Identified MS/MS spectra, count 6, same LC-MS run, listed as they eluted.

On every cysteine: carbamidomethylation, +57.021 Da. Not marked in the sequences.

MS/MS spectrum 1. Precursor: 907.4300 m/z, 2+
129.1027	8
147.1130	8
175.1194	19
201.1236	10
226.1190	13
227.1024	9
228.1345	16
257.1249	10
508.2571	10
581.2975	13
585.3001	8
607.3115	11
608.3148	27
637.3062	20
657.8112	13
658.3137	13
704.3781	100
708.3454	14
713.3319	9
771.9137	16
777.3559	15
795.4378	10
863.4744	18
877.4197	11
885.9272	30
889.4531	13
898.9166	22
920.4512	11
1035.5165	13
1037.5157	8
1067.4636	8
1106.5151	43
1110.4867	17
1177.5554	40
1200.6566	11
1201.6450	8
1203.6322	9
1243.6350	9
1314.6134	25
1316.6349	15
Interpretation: [+43.0058]-TVQQHAGETDPVTTMR
Confidence: 0.99
Chemical formula: C73H120N24O28S
Precursor mass error: +1.6 ppm
Neutral mass: 1812.845 Da
Order not shown by the fragments: T1-Q4, G7-E8, T9-D10, P11-V12, T13-M15
Assigned peaks: 175.1194: y1 | 508.2571: y4 | 704.3781: y6 | 920.4512: y8 | 1106.5151: y10 | 1177.5554: y11 | 1314.6134: y12 | 657.8112: y12²⁺ | 637.3062: b5 | 708.3454: b6 | 1110.4867: b10 | 713.3319: y13-NH3²⁺ | 777.3559: y14-NH3²⁺ | 226.1190: b2-H2O | 898.9166: parent-NH3²⁺ | 201.1236: internal-VT | 228.1345: internal-VQ | 257.1249: internal-QQ | 658.3137: y12²⁺ M+1

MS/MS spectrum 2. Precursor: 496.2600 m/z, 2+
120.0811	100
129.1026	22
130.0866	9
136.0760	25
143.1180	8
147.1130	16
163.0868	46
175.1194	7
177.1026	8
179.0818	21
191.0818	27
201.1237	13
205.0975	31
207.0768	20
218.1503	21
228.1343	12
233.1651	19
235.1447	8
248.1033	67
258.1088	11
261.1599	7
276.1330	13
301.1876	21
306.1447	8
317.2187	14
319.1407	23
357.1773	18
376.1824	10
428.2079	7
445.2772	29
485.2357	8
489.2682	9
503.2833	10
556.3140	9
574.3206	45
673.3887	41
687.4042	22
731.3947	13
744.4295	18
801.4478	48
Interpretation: [+43.0058]-FGAVEGAVAK
Confidence: 0.90
Chemical formula: C44H70N12O14
Precursor mass error: -8.1 ppm
Neutral mass: 990.505 Da
Order not shown by the fragments: G6-A7
Assigned peaks: 147.1130: y1 | 218.1503: y2 | 317.2187: y3 | 445.2772: y5 | 574.3206: y6 | 673.3887: y7 | 744.4295: y8 | 801.4478: y9 | 191.0818: b1 | 248.1033: b2 | 319.1407: b3 | 129.1026: y1-H2O | 130.0866: y1-NH3 | 201.1237: y2-NH3 | 556.3140: y6-H2O | 163.0868: a1 | 228.1343: internal-GAV | 258.1088: internal-EGA | 357.1773: internal-GAVE | 120.0811: F immonium

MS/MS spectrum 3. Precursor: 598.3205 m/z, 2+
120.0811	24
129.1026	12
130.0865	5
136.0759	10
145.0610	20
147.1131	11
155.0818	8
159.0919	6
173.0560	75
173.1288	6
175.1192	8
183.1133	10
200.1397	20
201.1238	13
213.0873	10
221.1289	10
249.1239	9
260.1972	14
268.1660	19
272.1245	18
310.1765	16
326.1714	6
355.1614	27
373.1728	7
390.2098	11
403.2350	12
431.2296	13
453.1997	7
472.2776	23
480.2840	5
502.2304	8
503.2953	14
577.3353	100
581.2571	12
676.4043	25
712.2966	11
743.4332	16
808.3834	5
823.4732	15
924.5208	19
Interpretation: [+43.0058]-EVTFVPGLYK
Confidence: 0.99
Chemical formula: C57H86N12O16
Precursor mass error: -1.7 ppm
Neutral mass: 1194.626 Da
Order not shown by the fragments: G7-L8
Assigned peaks: 147.1131: y1 | 310.1765: y2 | 480.2840: y4 | 577.3353: y5 | 676.4043: y6 | 823.4732: y7 | 924.5208: y8 | 173.0560: b1 | 272.1245: b2 | 373.1728: b3 | 129.1026: y1-H2O | 130.0865: y1-NH3 | 503.2953: y9-H2O²⁺ | 355.1614: b3-H2O | 502.2304: b4-H2O | 145.0610: a1 | 155.0818: internal-PG | 173.1288: internal-VT-CO | 183.1133: internal-VT-H2O | 201.1238: internal-VT | 221.1289: internal-TF-CO | 249.1239: internal-TF | 268.1660: internal-PGL | 431.2296: internal-PGLY | 120.0811: F immonium | 136.0759: Y immonium

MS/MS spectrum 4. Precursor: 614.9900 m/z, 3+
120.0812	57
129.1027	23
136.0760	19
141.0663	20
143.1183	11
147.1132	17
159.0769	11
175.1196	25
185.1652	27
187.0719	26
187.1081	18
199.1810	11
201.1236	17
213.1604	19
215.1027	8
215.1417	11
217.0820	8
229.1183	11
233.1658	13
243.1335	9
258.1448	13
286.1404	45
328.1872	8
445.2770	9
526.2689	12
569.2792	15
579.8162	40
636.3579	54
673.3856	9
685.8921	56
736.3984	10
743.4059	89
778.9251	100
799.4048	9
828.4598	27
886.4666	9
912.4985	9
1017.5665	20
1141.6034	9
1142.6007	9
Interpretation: ADVADVLGTALEELNRR via the M+1 peak
Confidence: 0.90
Chemical formula: C77H132N24O28
Neutral mass: 1841.948 Da (M+1 peak)
Order not shown by the fragments: A1-D2, G8-R16
Assigned peaks: 175.1196: y1 | 579.8162: y10²⁺ | 636.3579: y11²⁺ | 685.8921: y12²⁺ | 743.4059: y13²⁺ | 778.9251: y14²⁺ | 828.4598: y15²⁺ | 187.0719: b2 | 286.1404: b3 | 799.4048: y6-NH3 | 912.4985: y7-NH3 | 1141.6034: y10-NH3 | 159.0769: a2 | 258.1448: a3 | 185.1652: internal-VL-CO | 187.1081: internal-DV-CO | 213.1604: internal-VL | 215.1027: internal-DV | 215.1417: internal-LE-CO | 243.1335: internal-LE | 328.1872: internal-DVL | 1142.6007: y10-NH3 M+1

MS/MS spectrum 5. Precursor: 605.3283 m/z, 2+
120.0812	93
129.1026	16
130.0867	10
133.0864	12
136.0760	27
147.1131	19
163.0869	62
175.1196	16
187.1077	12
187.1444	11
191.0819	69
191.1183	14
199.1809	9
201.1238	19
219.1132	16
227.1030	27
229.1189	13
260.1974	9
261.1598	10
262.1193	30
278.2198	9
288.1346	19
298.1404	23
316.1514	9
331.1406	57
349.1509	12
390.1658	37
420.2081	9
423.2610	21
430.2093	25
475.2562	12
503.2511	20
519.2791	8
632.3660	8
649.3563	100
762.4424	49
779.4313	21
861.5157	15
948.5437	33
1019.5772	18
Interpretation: [+43.0058]-FASVLPEYLK
Confidence: 0.99
Chemical formula: C58H88N12O16
Precursor mass error: -1.7 ppm
Neutral mass: 1208.642 Da
Order not shown by the fragments: P6-E7
Assigned peaks: 147.1131: y1 | 260.1974: y2 | 423.2610: y3 | 649.3563: y5 | 762.4424: y6 | 861.5157: y7 | 948.5437: y8 | 1019.5772: y9 | 191.0819: b1 | 262.1193: b2 | 349.1509: b3 | 129.1026: y1-H2O | 130.0867: y1-NH3 | 331.1406: b3-H2O | 430.2093: b4-H2O | 163.0869: a1 | 187.1077: internal-SV | 227.1030: internal-PE | 390.1658: internal-PEY | 503.2511: internal-LPEY | 120.0812: F immonium | 136.0760: Y immonium

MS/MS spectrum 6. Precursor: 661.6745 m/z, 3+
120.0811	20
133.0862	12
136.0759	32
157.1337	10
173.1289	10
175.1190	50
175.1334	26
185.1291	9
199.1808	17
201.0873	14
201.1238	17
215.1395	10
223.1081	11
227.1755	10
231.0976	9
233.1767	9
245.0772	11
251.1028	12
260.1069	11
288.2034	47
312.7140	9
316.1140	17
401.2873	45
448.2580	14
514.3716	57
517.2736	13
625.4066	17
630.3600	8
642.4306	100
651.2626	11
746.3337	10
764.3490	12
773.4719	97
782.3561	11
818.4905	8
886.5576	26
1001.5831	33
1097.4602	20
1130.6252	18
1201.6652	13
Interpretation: YSSTETLAEDLMQLLIR
Confidence: 0.99
Chemical formula: C86H143N21O30S
Precursor mass error: -0.7 ppm
Neutral mass: 1982.002 Da
Order not shown by the fragments: Y1-S2, S3-L7
Assigned peaks: 175.1190: y1 | 288.2034: y2 | 401.2873: y3 | 514.3716: y4 | 642.4306: y5 | 773.4719: y6 | 886.5576: y7 | 1001.5831: y8 | 1130.6252: y9 | 1201.6652: y10 | 251.1028: b2 | 782.3561: b7 | 1097.4602: b10 | 625.4066: y5-NH3 | 651.2626: b6-H2O | 764.3490: b7-H2O | 223.1081: a2 | 157.1337: internal-LA-CO | 185.1291: internal-LA | 199.1808: internal-LL-CO | 201.0873: internal-AE | 215.1395: internal-TL | 227.1755: internal-LL | 231.0976: internal-TE | 245.0772: internal-ED | 260.1069: internal-MQ | 316.1140: internal-AED | 136.0759: Y immonium

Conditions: The sample analysed here came from Homo sapiens. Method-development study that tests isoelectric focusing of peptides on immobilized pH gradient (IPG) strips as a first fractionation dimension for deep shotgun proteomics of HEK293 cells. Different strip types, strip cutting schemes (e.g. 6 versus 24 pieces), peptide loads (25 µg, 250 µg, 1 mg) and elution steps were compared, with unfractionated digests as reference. Sample conditions: run type: fraction series; strain: HEK293; material: cells; dose: 250 µg peptide; fraction: 02. Enzymatic digestion was performed using trypsin. Ions fragmented via HCD.